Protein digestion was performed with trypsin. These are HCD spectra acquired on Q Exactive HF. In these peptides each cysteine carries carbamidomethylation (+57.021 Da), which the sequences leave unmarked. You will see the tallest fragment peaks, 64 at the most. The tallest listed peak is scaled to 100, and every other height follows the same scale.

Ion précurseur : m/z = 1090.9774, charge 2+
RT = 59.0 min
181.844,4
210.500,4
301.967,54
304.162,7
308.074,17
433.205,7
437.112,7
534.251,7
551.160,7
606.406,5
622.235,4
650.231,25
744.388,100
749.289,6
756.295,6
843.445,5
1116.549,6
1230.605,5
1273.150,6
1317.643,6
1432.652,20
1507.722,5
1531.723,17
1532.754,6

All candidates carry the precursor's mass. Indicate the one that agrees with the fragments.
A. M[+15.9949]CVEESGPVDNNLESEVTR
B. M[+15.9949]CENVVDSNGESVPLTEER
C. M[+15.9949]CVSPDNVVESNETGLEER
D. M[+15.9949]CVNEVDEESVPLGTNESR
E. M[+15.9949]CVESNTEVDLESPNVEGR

B, that is, M[+15.9949]CENVVDSNGESVPLTEER. Ion matches (b and y): 1 for A, 15 for B, 3 for C, 6 for D and 1 for E.

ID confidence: secure
Interpreted peaks: 304.162 -> y2, 308.074 -> b2, 433.205 -> y3, 437.112 -> b3, 534.251 -> y4, 551.160 -> b4, 622.235 -> a5, 650.231 -> b5, 744.388 -> y6, 749.289 -> b6, 843.445 -> y7, 1116.549 -> y10, 1230.605 -> y11, 1317.643 -> y12, 1432.652 -> y13, 1531.723 -> y14